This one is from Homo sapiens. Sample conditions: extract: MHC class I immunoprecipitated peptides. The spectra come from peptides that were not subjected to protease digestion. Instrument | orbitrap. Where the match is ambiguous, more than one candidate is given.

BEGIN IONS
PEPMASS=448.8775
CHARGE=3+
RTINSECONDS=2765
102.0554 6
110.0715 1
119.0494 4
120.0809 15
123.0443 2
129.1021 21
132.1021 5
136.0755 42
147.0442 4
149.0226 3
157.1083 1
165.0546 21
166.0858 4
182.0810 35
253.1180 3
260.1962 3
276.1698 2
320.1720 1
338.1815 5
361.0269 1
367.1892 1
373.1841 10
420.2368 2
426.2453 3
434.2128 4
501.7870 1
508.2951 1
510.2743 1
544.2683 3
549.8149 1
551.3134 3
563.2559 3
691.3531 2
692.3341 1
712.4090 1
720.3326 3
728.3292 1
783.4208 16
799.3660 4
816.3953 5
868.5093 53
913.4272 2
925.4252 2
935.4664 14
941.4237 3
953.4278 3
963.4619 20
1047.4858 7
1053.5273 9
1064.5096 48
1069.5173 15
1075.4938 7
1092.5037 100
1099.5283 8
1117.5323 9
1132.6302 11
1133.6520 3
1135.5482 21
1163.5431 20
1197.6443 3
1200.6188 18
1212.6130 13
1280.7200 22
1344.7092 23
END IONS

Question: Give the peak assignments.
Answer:
ion	m/z
immonium E	102.0554
immonium F	120.0809
immonium Y	136.0755
y1	182.0810
y2	253.1180
b3	373.1841
b6-17	728.3292
b7-17	799.3660
b7	816.3953
a8	935.4664
b8	963.4619
a9	1064.5096
b9	1092.5037
a10	1135.5482
b10	1163.5431

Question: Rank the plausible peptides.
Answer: RTDSREAFEAY
Match confidence: 0.99
Could also be: n/a

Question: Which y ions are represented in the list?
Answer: y1 and y2.

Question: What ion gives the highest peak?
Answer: The ion observed at m/z 1092.5037 is b9. It represents the first 9 residues (RTDSREAFE), charge 1+.